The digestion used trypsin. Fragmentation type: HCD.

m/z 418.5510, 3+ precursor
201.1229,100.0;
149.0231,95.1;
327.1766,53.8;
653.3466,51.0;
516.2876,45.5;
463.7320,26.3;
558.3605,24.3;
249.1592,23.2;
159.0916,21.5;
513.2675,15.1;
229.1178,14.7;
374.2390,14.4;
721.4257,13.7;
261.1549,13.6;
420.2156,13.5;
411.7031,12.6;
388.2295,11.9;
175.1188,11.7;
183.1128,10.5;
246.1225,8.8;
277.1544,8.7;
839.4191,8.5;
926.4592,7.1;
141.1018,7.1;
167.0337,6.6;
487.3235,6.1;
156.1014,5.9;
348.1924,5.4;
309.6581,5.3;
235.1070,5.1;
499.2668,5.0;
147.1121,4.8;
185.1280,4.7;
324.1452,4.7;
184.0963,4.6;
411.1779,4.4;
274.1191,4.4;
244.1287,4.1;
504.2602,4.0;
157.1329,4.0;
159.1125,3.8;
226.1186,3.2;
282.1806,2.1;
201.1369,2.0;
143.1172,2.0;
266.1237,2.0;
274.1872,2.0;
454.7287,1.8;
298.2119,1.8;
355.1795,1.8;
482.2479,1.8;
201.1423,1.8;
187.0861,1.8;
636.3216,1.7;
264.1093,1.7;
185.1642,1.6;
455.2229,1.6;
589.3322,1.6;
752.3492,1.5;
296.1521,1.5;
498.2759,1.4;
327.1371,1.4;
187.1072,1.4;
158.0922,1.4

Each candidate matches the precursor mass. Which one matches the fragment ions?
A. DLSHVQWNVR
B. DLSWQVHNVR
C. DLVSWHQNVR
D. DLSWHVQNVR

Best fit: C

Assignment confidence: firm, 99%
Ions assigned: 175.1188: y_1, 274.1872: y_2, 388.2295: y_3, 516.2876: y_4, 653.3466: y_5, 327.1766: y_5++, 839.4191: y_6, 420.2156: y_6++, 926.4592: y_7, 463.7320: y_7++, 513.2675: y_8++, 229.1178: b_2, 158.0922: y_1-NH3, 498.2759: y_4-H2O, 499.2668: y_4-NH3, 636.3216: y_5-NH3, 411.7031: y_6-NH3++, 454.7287: y_7-H2O++, 455.2229: y_7-NH3++, 504.2602: y_8-H2O++, 201.1229: a_2, 159.1125: VS-CO internal, 187.1072: VS internal, 246.1225: SW-CO internal, 266.1237: HQ internal, 274.1191: SW internal, 296.1521: WH-CO internal, 324.1452: WH internal, 411.1779: SWH internal, 159.0916: Imm-W